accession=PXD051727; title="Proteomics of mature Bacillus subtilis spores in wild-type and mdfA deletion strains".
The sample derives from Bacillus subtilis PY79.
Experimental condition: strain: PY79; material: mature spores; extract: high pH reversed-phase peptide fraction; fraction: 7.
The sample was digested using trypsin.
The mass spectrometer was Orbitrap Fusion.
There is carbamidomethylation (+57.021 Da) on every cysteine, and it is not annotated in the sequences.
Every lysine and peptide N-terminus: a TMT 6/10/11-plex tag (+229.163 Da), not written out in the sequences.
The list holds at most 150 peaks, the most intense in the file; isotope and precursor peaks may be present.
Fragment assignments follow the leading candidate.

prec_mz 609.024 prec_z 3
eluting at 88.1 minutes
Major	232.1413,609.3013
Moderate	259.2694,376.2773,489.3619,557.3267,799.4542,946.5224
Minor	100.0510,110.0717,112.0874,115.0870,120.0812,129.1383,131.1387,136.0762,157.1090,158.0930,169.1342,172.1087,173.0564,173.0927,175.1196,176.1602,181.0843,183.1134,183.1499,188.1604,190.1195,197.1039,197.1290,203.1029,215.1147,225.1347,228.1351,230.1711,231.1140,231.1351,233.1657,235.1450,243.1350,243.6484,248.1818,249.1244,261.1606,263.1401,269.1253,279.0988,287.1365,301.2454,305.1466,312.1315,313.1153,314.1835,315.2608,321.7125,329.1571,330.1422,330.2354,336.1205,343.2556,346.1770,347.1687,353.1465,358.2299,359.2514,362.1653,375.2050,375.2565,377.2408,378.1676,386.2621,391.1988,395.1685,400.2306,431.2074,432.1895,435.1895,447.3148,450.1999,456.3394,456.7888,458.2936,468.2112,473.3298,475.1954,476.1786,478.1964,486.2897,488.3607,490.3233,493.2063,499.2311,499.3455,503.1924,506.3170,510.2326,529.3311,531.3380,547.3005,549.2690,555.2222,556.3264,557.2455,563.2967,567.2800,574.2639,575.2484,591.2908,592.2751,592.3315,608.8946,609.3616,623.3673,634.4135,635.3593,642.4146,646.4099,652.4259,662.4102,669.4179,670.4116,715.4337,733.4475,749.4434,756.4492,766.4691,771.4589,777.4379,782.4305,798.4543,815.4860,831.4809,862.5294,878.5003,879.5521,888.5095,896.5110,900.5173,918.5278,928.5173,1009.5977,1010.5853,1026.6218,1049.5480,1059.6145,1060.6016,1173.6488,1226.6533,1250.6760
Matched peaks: 376.2773 is y(1), 489.3619 is y(2), 652.4259 is y(3), 766.4691 is y(4), 879.5521 is y(5), 1026.6218 is y(6), 358.2299 is b(1), 486.2897 is b(2), 557.3267 is b(3), 670.4116 is b(4), 799.4542 is b(5), 946.5224 is b(6), 1059.6145 is b(7), 1173.6488 is b(8), 359.2514 is y(1)-NH3, 634.4135 is y(3)-H2O, 749.4434 is y(4)-NH3, 862.5294 is y(5)-NH3, 1009.5977 is y(6)-NH3, 782.4305 is b(5)-NH3, 928.5173 is b(6)-H2O, 330.2354 is a(1), 458.2936 is a(2), 529.3311 is a(3), 642.4146 is a(4), 771.4589 is a(5), 918.5278 is a(6), 228.1351 is int. IN, 233.1657 is int. FI-CO, 243.1350 is int. IE, 261.1606 is int. FI, 375.2050 is int. FIN, 391.1988 is int. INY, 120.0812 is imm. F, 136.0762 is imm. Y, 230.1711 is tag ion, 129.1383 is reporter, 131.1387 is reporter
Peptide: QQAIEFINYLK - near certain
Molecular formula: C80[13C]8H139N17[15N]2O22 | Monoisotopic mass: 1824.0551 Da | Explained intensity: 38% | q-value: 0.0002 | Source protein: HTH-type transcriptional regulator Xre (xre, P23789) | Protein positions: 92-102 | Species: Bacillus subtilis | Observed mass: 1824.050 Da